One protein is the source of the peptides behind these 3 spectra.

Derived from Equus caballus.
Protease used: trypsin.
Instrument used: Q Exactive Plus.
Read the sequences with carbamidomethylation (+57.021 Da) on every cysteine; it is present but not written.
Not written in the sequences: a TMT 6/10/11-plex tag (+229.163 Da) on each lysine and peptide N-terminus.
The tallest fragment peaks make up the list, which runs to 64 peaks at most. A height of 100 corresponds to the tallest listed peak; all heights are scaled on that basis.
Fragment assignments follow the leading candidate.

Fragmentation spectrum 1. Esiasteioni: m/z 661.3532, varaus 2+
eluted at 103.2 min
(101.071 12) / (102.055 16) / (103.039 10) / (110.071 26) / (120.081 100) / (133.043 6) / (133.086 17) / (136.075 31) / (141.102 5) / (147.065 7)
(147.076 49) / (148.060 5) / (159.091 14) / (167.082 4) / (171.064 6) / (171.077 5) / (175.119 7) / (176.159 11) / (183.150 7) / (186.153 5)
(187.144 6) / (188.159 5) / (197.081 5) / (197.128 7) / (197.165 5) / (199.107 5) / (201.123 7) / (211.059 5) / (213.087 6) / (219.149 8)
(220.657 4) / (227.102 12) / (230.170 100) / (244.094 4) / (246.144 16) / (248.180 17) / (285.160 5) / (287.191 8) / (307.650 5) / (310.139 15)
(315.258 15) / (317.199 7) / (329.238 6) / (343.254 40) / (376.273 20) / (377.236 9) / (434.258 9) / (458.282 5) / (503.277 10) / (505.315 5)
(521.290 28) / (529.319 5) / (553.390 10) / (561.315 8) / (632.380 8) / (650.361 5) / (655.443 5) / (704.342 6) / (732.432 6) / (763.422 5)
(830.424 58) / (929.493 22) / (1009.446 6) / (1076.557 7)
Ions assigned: 147.076 y1 +Q; 246.144 y2 +V; 287.191 b1 +G; 434.258 b2 +F; 521.290 b3 +S; 830.424 b6 +PPD; 929.493 b7 +V; 1076.557 b8 +F; 503.277 b3-H2O; 310.139 internal PPD; 101.071 immonium Q; 120.081 immonium F; 230.170 tag ion
Possible peptides:
1. GFSPPDVFVQ	99%

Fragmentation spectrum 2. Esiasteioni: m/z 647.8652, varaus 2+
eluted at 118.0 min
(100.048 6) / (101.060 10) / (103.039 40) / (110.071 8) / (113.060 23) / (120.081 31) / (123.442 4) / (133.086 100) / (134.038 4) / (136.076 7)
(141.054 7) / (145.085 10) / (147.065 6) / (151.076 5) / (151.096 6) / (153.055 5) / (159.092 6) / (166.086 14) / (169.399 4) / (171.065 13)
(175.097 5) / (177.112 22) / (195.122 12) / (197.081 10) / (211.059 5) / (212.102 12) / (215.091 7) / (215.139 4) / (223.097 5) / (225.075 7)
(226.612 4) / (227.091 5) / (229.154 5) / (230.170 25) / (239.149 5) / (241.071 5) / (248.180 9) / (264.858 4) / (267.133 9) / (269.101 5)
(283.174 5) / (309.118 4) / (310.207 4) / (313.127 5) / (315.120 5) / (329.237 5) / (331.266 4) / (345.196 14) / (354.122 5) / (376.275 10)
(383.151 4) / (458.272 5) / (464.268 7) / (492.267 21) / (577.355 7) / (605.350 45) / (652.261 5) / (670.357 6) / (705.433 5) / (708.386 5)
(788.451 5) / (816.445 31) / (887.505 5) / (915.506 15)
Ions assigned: 166.086 y1 +F; 267.133 y2 +T; 345.196 b1 +D; 492.267 b2 +F; 605.350 b3 +L; 816.445 b5 +PN; 915.506 b6 +V; 464.268 a2; 577.355 a3; 788.451 a5; 120.081 immonium F; 230.170 tag ion
Possible peptides:
1. DFLPNVITF	99%

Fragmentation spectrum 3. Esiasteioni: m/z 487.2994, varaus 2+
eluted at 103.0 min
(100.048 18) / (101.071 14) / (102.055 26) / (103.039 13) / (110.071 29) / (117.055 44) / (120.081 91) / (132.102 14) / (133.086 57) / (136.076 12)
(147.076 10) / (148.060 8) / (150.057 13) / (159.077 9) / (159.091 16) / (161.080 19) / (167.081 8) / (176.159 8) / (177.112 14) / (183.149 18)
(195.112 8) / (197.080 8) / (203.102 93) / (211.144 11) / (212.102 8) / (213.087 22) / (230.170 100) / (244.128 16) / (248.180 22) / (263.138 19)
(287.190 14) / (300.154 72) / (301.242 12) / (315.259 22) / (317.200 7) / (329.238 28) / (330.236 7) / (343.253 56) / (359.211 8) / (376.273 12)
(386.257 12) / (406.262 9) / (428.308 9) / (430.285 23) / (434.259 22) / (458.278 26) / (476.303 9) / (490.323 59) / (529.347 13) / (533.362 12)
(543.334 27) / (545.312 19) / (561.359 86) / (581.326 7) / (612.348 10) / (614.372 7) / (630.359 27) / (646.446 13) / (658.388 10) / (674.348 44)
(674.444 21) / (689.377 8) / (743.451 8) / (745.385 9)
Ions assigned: 203.102 y2 +PS; 300.154 y3 +P; 343.253 b1 +I; 490.323 b2 +F; 561.359 b3 +A; 674.444 b4 +I; 315.259 a1; 533.362 a3; 646.446 a4; 120.081 immonium F; 230.170 tag ion
Possible peptides:
1. IFAIPPS	90%

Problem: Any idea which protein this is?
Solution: Ig mu chain C region (IGHM, A0A3Q2H908).

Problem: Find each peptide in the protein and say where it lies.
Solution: DFLPNVITF (161-169), IFAIPPS (351-357), GFSPPDVFVQ (482-491).

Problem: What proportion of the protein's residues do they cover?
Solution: Of 601 residues, they cover 26 (4%).